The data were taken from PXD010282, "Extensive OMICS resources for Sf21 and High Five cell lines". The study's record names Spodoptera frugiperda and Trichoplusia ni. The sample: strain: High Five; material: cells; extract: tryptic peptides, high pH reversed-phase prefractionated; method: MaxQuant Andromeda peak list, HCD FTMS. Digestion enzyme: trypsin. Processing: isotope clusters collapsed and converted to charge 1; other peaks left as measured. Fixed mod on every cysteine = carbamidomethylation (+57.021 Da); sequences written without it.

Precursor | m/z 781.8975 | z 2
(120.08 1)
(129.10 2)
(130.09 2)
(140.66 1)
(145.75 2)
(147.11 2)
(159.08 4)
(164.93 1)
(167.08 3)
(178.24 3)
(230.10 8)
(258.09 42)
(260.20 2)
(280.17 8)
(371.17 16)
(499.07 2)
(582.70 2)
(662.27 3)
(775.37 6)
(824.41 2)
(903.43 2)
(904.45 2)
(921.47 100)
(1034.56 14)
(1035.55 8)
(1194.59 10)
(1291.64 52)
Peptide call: TGIPCLPGNTEYIK
Reliability: 99%
Lower-ranked matches: n/a
PTMs: only the fixed ones; Elemental formula: C69H111N17O22S; Precursor error: -0.4 ppm; Explained intensity: 86%; Cleavages seen: 8 of 13; Stretches of unproven order: T1-G2, G8-Y12
Peak identities: 129.10 = y1-H2O, 130.09 = y1-NH3, 147.11 = y1, 159.08 = b2, 230.10 = int. PC-CO, 258.09 = int. PC, 260.20 = y2, 371.17 = int. IPC, 824.41 = y7, 904.45 = y8-NH3, 921.47 = y8, 1034.56 = y9, 1194.59 = y10, 1291.64 = y11